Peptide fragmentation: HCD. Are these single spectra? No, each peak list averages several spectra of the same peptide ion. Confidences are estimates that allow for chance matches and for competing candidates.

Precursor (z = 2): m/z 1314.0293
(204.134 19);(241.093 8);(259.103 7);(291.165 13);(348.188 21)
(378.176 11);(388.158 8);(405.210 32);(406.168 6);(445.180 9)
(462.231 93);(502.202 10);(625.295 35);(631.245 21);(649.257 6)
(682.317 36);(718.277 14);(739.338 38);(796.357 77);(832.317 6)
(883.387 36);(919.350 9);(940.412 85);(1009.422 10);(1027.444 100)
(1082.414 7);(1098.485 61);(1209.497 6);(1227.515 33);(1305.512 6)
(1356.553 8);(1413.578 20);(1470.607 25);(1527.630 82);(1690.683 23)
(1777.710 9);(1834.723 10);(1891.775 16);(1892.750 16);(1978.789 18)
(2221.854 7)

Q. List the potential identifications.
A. GGSGFGGESGGSYGGGEEASGSGGGYGGGSGK
Confidence: near certain, 99%
Alternative assignments: none close

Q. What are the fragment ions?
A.
204.134 y2
291.165 y3
348.188 y4
405.210 y5
462.231 y6
625.295 y7
682.317 y8
739.338 y9
796.357 y10
883.387 y11
940.412 y12
1027.444 y13
1098.485 y14
1227.515 y15
1356.553 y16
1413.578 y17
1470.607 y18
1527.630 y19
1690.683 y20
1777.710 y21
1834.723 y22
1891.775 y23
1978.789 y24
2221.854 y27
259.103 b4
406.168 b5
649.257 b8
1009.422 y13-H2O
1209.497 y15-H2O
241.093 b4-H2O
388.158 b5-H2O
445.180 b6-H2O
502.202 b7-H2O
631.245 b8-H2O
718.277 b9-H2O
832.317 b11-H2O
919.350 b12-H2O
1082.414 b13-H2O
378.176 a5
1305.512 precursor-NH3++
1892.750 y23 isotope